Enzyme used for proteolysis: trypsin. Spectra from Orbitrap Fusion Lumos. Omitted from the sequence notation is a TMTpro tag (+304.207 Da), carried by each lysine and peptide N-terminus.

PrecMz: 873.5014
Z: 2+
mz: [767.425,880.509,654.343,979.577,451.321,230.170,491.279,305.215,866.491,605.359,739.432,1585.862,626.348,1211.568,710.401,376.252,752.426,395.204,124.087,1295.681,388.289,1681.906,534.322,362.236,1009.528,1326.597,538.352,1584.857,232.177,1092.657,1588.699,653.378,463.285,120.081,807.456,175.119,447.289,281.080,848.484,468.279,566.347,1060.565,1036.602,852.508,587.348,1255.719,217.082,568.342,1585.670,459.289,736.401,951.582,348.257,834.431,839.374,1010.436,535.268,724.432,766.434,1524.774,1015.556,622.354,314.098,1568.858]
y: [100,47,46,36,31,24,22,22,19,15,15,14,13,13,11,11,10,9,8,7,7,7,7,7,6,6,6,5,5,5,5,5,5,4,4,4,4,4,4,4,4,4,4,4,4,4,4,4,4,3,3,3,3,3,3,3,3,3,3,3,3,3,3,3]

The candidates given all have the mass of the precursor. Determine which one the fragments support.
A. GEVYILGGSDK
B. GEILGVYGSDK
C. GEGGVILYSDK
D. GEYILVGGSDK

D, sequence GEYILVGGSDK.

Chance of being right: 0.99
Ions assigned: y1 (451.32) | y2 (566.35) | y3 (653.38) | y4 (710.40) | y6 (866.49) | y8 (1092.66) | y9 (1255.72) | b1 (362.24) | b2 (491.28) | b3 (654.34) | b4 (767.43) | b5 (880.51) | b6 (979.58) | b7 (1036.60) | b10 (1295.68) | y6-H2O (848.48) | a2 (463.29) | a3 (626.35) | a4 (739.43) | a6 (951.58) | intact tag (305.22)